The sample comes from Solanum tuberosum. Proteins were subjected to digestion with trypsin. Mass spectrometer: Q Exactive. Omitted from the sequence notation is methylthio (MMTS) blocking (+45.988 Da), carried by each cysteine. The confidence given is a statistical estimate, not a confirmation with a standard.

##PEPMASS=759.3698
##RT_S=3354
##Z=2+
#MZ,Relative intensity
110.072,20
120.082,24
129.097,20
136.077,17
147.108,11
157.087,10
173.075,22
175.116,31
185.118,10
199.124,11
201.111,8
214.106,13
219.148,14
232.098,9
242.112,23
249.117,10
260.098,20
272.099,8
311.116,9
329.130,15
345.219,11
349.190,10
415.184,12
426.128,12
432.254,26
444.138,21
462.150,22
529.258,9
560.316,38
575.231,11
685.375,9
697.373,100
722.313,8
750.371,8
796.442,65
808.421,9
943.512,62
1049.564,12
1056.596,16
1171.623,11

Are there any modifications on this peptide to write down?
No modification to report.

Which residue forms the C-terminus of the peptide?
Arginine, symbol R.

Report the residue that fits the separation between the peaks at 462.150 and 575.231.
Difference 113.081, in line with leucine or isoleucine (L/I) (residue mass 113.084).

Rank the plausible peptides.
DGSSDLFVHQSGIR - near certain

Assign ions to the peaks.
110.072 = immonium H; 120.082 = immonium F; 175.116 = y1; 432.254 = y4; 444.138 = b5-18; 462.150 = b5; 560.316 = y5; 575.231 = b6; 697.373 = y6; 750.371 = prec-18(2+); 796.442 = y7; 943.512 = y8; 1056.596 = y9; 1171.623 = y10

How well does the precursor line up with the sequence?
Compared with the calculated m/z (759.3708), the error amounts to -1.3 ppm.

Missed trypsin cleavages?
Count: 0.